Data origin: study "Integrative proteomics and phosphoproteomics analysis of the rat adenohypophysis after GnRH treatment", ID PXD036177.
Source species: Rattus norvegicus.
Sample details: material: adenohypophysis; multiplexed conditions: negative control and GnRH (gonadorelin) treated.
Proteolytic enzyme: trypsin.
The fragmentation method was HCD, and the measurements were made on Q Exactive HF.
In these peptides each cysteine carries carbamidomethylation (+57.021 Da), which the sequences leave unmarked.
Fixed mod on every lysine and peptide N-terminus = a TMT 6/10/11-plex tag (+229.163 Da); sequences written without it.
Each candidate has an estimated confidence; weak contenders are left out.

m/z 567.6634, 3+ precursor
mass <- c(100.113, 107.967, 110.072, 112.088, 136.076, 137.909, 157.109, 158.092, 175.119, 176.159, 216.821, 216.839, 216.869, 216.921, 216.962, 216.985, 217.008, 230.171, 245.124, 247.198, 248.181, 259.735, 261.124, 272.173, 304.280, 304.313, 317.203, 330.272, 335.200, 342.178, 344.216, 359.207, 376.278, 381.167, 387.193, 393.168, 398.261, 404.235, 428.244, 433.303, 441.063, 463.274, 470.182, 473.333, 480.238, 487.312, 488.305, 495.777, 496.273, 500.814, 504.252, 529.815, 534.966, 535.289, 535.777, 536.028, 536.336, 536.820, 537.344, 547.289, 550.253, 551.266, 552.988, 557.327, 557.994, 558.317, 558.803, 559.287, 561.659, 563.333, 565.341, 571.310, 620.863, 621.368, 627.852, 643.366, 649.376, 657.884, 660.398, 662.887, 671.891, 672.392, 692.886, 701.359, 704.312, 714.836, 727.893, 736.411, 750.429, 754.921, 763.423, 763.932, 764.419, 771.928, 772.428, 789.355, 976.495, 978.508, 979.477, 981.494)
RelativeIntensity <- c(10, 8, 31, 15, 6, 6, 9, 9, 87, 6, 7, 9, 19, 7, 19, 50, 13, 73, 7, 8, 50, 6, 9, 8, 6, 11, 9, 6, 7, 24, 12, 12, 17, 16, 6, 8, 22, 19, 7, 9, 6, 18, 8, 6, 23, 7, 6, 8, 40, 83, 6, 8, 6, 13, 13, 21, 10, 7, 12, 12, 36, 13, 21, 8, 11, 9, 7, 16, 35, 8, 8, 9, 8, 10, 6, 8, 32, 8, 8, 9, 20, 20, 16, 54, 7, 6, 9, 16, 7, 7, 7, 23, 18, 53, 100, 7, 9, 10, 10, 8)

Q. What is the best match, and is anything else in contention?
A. SSPAAKPGSTPSR (prob. 0.99)

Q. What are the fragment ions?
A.
112.088  imm. R-17
157.109  y1-18
158.092  y1-17
175.119  y1
230.171  cleaved tag
245.124  y2-17
317.203  b1
342.178  y3-17
359.207  y3
404.235  b2
500.814  b6(2+)
529.815  y8(2+)
547.289  y5
561.659  parent-18(3+)
621.368  b9(2+)
643.366  b5
649.376  y11(2+)
662.887  b10-18(2+)
671.891  b10(2+)
672.392  b10(2+) M+1
692.886  y12(2+)
701.359  y7
754.921  b12-18(2+)
763.932  b12(2+)

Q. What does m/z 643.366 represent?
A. At m/z 643.366 the ion is b5, which denotes the first 5 residues (SSPAA), charge 1+.

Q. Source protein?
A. Microtubule-associated protein RP/EB family member 2 (Mapre2, Q3B8Q0), residues 207 to 219 (other genes whose proteins hold it: 1).

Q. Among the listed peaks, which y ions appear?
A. y1, y3, y5, y7, y8, y11 and y12.

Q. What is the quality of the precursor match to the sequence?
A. The calculated m/z comes out at 567.6614, for an error of +3.6 ppm.